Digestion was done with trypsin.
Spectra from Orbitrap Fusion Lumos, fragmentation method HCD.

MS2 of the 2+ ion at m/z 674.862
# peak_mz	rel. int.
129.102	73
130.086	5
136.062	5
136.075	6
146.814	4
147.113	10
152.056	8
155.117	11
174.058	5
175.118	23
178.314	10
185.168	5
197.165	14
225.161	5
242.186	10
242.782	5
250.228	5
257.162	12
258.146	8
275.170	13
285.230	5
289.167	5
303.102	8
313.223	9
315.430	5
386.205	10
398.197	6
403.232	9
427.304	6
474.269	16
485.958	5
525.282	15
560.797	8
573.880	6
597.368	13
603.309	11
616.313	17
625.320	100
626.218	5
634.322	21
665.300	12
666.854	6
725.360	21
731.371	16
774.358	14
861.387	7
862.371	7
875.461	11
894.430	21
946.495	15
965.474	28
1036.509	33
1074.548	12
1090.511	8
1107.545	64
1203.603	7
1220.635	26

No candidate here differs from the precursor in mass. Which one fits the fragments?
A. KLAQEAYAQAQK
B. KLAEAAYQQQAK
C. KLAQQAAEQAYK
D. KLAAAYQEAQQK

Candidate D: KLAAAYQEAQQK.

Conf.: almost certain
Annotation: 129.102 (y1-H2O+), 130.086 (y1-NH3+), 136.075 (Y immonium), 147.113 (y1+), 225.161 (b2-NH3+), 242.186 (b2+), 257.162 (y2-H2O+), 258.146 (y2-NH3+), 275.170 (y2+), 285.230 (a3+), 313.223 (b3+), 386.205 (y3-NH3+), 403.232 (y3+), 474.269 (y4+), 603.309 (y5+), 731.371 (y6+), 875.461 (b8+), 894.430 (y7+), 946.495 (b9+), 965.474 (y8+), 1036.509 (y9+), 1074.548 (b10+), 1090.511 (y10-NH3+), 1107.545 (y10+), 1203.603 (y11-NH3+), 1220.635 (y11+)